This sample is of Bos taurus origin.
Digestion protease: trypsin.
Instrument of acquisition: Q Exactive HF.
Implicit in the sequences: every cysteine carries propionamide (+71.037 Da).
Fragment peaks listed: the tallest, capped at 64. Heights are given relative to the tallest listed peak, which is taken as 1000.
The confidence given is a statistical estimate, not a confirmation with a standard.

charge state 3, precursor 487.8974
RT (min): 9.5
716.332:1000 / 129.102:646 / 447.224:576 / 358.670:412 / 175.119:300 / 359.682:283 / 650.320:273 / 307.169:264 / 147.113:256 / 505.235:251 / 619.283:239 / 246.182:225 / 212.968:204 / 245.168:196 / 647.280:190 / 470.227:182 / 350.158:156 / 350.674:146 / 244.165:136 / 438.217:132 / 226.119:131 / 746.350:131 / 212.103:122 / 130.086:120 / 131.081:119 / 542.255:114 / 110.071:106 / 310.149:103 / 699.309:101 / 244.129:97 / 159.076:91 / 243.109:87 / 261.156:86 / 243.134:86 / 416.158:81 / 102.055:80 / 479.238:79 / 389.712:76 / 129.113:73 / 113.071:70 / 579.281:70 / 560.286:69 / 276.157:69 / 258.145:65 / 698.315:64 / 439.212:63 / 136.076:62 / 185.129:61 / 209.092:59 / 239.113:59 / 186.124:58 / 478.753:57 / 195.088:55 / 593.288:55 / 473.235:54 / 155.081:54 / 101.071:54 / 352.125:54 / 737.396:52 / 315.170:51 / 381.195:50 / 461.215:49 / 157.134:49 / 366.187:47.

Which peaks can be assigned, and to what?
y6 716.332
y6^2 358.670
y1 175.119
y4 505.235
y5 619.283
b6 647.280
b9-H2O^2 470.227
y6-NH3^2 350.158
b7 746.350
a2 131.081
y6-NH3 699.309
b2 159.076
E immonium 102.055
R immonium 129.113
y6-H2O 698.315
b5 473.235

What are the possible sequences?
GTGKECVPNSNER
P(correct): 0.99

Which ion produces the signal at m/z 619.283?
At m/z 619.283 the ion is y5, which denotes the last 5 residues (NSNER), charge 1+.

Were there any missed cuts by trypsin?
1; cleavage was missed after K4.